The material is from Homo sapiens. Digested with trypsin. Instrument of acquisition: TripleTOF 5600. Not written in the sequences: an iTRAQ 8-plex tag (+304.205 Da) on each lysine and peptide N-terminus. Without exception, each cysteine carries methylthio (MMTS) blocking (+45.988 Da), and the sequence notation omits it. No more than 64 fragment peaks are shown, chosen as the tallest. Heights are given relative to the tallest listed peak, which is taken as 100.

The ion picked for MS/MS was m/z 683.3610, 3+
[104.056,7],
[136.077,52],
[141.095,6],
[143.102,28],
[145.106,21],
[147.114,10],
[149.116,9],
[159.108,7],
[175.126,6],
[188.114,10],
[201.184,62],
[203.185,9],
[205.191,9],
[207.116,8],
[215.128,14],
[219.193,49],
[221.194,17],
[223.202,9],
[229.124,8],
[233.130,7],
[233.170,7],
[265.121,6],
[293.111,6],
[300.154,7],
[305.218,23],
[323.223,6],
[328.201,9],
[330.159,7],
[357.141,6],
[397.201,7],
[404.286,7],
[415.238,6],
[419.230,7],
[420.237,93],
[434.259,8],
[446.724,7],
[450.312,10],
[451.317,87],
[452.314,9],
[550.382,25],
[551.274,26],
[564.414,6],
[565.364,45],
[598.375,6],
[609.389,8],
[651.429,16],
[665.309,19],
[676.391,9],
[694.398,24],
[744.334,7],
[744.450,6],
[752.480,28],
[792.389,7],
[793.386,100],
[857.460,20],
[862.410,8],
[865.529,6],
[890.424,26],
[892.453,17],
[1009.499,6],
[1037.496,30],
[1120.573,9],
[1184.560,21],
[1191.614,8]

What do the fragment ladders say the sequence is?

The precursor, m/z 683.3610 with charge state 3+, has neutral mass 2047.061 Da.

y series read C-terminus first; origin at water plus a proton (19.018):
y1 451.317: +432.299 = K(+304.21)
y2 565.364: +114.047 = N
y3 694.398: +129.034 = E
y4 857.460: +163.062 = Y
MH+ minus the last y ion: 1190.61 = a gap that this step does not resolve

b ions in order from the N-terminus, measured from a proton (1.007):
b1 420.237: +419.230 = D with the terminal +304.21
b2 551.274: +131.037 = M
b4 793.386: +242.112 = possibly E + L/I, or N + Q (order not shown)
b5 892.453: +99.067 = V
b7 1120.573: +228.120 = possibly D + L/I, or E + V (order not shown)
b8 1191.614: +71.041 = A

The steps fix DM[gap 242.112]V[gap 228.120]AYENK, where a mass stands for residues that they leave open.

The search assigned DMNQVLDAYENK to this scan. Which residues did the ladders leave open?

242.112: NQ, 242.102 by calculation
228.120: LD, 228.111 by calculation
Total: 2047.051 Da calculated, 2047.061 Da from the precursor.

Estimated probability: 99%
Peak identities: y1 at 451.317; y2 at 565.364; y3 at 694.398; y4 at 857.460; b1 at 420.237; b2 at 551.274; b4 at 793.386; b5 at 892.453; b7 at 1120.573; b8 at 1191.614; y3-H2O at 676.391; int(YE) at 293.111; int(LDA) at 300.154; imm. Y at 136.077